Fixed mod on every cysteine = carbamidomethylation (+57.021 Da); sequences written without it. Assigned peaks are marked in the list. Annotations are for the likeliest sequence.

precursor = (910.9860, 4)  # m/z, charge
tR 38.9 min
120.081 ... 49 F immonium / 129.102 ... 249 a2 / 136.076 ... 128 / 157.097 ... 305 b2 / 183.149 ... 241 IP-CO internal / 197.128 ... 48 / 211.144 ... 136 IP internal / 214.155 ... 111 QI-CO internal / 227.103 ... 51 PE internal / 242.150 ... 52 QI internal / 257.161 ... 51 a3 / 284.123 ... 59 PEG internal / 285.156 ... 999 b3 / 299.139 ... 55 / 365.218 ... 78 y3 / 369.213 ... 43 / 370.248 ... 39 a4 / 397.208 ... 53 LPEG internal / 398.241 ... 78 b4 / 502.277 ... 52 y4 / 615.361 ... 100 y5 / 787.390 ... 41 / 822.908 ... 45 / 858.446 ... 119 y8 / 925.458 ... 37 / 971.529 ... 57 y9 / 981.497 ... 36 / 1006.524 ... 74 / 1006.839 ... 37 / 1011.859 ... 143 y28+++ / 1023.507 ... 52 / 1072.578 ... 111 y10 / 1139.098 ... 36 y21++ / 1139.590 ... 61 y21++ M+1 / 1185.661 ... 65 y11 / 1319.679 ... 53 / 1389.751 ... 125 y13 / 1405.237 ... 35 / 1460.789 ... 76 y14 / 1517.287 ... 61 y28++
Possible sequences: {"GVQIPLPEGINFVHEVVTNHAGFLTIGADLHFAK": "90%"}
Formula: C169H258N44O46
Cleavages seen: 14 of 33
From protein: Phospholipid transfer protein (PLTP, P55058)
Residues: 433-466
Organism: Homo sapiens
Measured neutral mass: 3639.915 Da
Residues the ladder does not order: G1-V2, P5-L6, P7-V13, H14-H20, G22-F23, G27-D29, F32-K34

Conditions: The sample originates from Homo sapiens. Serum diluted in 8 M urea, reduced (DTT), alkylated (IAA), trypsin digested, SepPak desalted; 500 ng on EASY-nLC 1200 with 40 cm C18 column, Q Exactive HF, data-dependent top-15 HCD. Experimental condition: material: cord blood serum; clinical group: HLA-conferred type 1 diabetes risk; time: birth. The protease used was trypsin. The mass spectrometer used was Q Exactive HF, with HCD as the fragmentation method.